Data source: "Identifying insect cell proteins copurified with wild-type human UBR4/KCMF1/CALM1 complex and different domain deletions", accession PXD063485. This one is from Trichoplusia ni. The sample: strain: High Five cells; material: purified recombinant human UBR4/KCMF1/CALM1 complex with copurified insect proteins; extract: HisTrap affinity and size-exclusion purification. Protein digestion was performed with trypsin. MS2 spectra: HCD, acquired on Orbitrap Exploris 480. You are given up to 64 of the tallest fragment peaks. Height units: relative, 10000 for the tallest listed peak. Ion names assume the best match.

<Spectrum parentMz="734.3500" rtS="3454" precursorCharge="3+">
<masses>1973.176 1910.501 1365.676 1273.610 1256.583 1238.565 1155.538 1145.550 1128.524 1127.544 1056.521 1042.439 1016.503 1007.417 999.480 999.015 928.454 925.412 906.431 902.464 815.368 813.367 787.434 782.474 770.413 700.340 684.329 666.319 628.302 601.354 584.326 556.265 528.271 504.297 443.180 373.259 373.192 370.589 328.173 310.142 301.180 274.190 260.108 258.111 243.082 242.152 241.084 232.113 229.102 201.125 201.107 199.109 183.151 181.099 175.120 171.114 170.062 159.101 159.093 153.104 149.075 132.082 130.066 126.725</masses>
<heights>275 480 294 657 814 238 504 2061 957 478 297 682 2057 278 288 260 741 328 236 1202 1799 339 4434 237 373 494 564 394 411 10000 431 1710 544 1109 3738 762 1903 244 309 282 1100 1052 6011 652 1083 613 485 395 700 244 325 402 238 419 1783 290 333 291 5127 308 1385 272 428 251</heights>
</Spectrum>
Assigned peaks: Imm-W (159.093), int. PT-CO (171.114), y1+ (175.120), int. PT-H2O (181.099), int. PT (199.109), int. PM-CO (201.107), int. PM (229.102), a2+ (232.113), int. QL (242.152), b2-NH3+ (243.082), int. QE (258.111), b2+ (260.108), y2+ (274.190), y5++ (301.180), int. PMV (328.173), b3+ (373.192), y3+ (373.259), int. PTED (443.180), y4+ (504.297), int. PTEDL (556.265), y5-NH3+ (584.326), y5+ (601.354), y10-H2O++ (628.302), int. PTEDLQ (684.329), b6+ (700.340), y6-NH3+ (770.413), y6+ (787.434), b7+ (815.368), y7+ (902.464), y15-NH3++ (906.431), b8+ (928.454), y8-NH3+ (999.480), y8+ (1016.503), b9+ (1056.521), y9-H2O+ (1127.544), y9-NH3+ (1128.524), y9+ (1145.550), y10-NH3+ (1256.583), y10+ (1273.610)
Suggested sequence: MQLPTEDLQENDWPMVVR, 99%
Mods: none
Elemental formula: C95H149N25O31S2
Theoretical neutral mass: 2200.0293 Da
Explained intensity: 86%
Bonds covered: 14 of 17
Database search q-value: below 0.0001
Precursor neutral mass: 2200.028 Da